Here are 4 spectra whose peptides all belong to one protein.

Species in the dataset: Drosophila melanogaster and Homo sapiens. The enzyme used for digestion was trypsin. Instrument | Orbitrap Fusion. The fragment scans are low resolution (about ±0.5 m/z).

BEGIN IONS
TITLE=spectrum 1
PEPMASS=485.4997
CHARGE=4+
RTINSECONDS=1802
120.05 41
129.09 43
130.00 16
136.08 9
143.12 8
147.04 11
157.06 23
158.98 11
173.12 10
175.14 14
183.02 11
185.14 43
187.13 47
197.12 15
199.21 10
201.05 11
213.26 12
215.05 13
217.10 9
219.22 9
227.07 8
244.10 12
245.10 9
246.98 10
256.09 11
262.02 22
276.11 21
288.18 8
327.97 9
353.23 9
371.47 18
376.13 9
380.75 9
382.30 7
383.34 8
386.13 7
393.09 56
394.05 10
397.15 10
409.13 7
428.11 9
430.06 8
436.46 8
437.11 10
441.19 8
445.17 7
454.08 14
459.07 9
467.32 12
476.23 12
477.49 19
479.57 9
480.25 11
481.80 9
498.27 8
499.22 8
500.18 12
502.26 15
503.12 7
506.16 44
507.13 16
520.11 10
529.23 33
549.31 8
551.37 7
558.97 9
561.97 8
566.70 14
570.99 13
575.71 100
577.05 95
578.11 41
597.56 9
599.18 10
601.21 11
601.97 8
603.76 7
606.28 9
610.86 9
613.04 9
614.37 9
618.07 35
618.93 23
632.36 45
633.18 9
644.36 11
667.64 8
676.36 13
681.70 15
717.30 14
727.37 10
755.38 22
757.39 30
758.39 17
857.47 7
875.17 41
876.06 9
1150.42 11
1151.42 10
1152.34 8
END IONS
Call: FKMDRLDEDIVALMSR (99%)
Fragment ions:
Imm-F	120.05
y1-H2O+	157.06
y1+	175.14
y3++	197.12
y2+	262.02
b2+	276.11
y3+	393.09
y3+ iso1	394.05
y4+	506.16
y4+ iso1	507.13
b9++	575.71
y5+	577.05
y5+ iso1	578.11
b10++	632.36
y6+	676.36
b11++	681.70
b12++	717.30
b9+	1150.42

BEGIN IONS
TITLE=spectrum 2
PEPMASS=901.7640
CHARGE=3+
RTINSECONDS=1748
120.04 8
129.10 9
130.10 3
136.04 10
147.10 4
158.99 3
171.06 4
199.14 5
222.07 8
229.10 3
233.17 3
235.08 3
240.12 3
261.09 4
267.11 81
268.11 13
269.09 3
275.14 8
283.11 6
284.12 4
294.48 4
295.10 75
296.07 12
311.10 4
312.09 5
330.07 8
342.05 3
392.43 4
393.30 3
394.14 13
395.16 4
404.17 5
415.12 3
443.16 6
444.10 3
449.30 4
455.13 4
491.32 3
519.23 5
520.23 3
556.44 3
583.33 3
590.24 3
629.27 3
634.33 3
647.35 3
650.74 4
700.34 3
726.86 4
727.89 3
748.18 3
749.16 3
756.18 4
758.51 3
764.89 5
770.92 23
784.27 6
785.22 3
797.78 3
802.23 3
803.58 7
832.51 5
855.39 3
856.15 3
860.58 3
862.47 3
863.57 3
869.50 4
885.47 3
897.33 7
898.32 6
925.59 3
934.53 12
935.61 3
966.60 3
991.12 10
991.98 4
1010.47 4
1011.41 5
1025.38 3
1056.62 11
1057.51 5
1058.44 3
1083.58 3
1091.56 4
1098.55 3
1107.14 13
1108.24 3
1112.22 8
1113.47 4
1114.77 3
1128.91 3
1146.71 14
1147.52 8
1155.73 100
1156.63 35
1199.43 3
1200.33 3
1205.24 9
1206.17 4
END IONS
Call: MYVPTMIFGHLLTSSNYNDDEKK (99%)
Fragment ions:
Imm-F	120.04
y1-H2O+	129.10
Imm-Y	136.04
y1+	147.10
a2+	267.11
y2+	275.14
b2+	295.10
b3+	394.14
b3+ iso1	395.16
y3+	404.17
b4+	491.32
y4+	519.23
y5+	634.33
y20+++	770.92
y16++	934.53
y17++	991.12
y8+	1025.38
y18++	1056.62
y19++	1107.14
y20-H2O++	1146.71
y20++	1155.73
y10+	1199.43
y21++	1205.24

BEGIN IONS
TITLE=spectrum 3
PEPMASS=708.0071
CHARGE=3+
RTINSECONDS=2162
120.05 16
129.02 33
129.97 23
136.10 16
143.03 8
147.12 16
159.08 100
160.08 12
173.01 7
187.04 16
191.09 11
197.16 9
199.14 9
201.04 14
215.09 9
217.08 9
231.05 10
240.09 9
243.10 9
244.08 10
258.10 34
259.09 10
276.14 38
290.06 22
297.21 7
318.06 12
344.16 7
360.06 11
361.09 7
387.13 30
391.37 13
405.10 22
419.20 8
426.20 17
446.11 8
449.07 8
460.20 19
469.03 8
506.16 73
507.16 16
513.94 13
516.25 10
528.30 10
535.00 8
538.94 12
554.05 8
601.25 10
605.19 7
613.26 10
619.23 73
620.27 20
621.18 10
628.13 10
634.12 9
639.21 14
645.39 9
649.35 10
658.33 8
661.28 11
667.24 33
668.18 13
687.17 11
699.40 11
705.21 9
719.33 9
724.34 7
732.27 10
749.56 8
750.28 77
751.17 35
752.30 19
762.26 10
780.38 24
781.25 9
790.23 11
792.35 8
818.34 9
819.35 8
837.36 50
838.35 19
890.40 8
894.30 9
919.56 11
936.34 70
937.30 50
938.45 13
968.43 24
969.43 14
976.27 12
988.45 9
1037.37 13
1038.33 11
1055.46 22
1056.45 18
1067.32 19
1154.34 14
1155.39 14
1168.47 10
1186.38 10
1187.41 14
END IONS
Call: KFDYLLGMSMWMLTEEK (99%)
Fragment ions:
Imm-F	120.05
y1-H2O+	129.02
Imm-Y	136.10
y1+	147.12
Imm-W	159.08
b2-H2O+ or y2-H2O+	258.10
y2+ or b2+	276.14
y3-H2O+	387.13
y3+	405.10
b7++	419.20
y4+	506.16
y4+ iso1	507.16
b9++	528.30
y5-H2O+	601.25
y5+	619.23
y5+ iso1	620.27
b5+	667.24
b5+ iso1	668.18
y6-H2O+	732.27
y6+	750.28
y6+ iso1	751.17
b6+	780.38
b6+ iso1	781.25
b7+	837.36
b7+ iso1	838.35
y7+	936.34
y7+ iso1	937.30
b8+	968.43
b8+ iso1	969.43
b16++ or y16-H2O++	988.45
b9+	1055.46
b9+ iso1	1056.45
y8+	1067.32
y9+	1154.34
b10-H2O+	1168.47
b10+	1186.38

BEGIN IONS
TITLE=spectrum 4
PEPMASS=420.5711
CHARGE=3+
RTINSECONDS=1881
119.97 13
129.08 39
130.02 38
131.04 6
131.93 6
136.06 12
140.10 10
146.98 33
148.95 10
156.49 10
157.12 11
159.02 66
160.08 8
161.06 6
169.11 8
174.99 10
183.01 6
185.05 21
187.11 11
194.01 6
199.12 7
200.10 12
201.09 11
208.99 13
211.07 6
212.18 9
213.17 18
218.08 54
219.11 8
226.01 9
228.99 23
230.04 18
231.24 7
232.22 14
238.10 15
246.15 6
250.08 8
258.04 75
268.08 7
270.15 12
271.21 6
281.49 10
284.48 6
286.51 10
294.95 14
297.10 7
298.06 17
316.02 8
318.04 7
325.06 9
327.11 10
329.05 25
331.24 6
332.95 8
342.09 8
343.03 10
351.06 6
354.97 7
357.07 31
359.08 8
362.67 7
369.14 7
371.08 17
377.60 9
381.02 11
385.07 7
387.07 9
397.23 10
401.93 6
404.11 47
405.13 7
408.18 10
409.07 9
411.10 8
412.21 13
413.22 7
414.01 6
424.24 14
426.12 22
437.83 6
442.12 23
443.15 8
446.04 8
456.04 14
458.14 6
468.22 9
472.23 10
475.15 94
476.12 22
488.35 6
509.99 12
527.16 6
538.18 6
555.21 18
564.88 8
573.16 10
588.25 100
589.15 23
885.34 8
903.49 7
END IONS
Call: SGIVESVLAWAK (99%)
Fragment ions:
y1-H2O+	129.08
y1+	146.98
Imm-W	159.02
y2+	218.08
y4++	238.10
b3+	258.04
b4+	357.07
y3-NH3+	387.07
y3+	404.11
y3+ iso1	405.13
y4+	475.15
y4+ iso1	476.12
b6-H2O+	555.21
b6+	573.16
y5+	588.25
y5+ iso1	589.15
y8+	903.49

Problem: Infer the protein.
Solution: DNA topoisomerase 2 (Top2, P15348, Drosophila melanogaster).

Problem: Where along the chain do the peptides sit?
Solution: MYVPTMIFGHLLTSSNYNDDEKK (116-138), FKMDRLDEDIVALMSR (207-222), SGIVESVLAWAK (386-397), KFDYLLGMSMWMLTEEK (1122-1138).

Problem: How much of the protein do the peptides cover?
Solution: Residue count: 68 covered of 1447 total (5%).